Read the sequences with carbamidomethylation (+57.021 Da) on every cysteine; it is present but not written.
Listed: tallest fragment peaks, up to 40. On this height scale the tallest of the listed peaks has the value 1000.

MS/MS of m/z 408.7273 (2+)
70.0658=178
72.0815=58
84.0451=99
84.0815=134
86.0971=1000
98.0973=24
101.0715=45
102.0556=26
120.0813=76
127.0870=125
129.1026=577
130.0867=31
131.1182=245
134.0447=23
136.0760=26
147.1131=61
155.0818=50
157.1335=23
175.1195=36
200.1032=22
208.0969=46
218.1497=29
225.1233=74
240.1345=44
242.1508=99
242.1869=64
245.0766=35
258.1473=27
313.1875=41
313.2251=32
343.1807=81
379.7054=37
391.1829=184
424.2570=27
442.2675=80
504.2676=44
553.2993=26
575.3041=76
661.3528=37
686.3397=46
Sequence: QLADLEK
P(correct): 75%
Measured neutral mass: 815.440 Da
What each peak is:
- 86.0971: imm L/I
- 129.1026: y1-H2O
- 84.0815: imm K-NH3
- 84.0451: imm E-H2O
- 242.1508: b2
- 575.3041: y5
- 225.1233: b2-NH3
- 147.1131: y1
- 101.0715: a1
- 504.2676: y4
- 313.1875: b3
- 130.0867: y1-NH3
- 258.1473: y2-H2O
- 102.0556: imm E

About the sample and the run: The sample material stems from Ursus arctos arctos. Sample details: material: blood plasma (EDTA); extract: 50K MWCO filter permeate. The sample was digested using trypsin. The peptide ions were fragmented by HCD; the mass spectrometer was Q Exactive HF.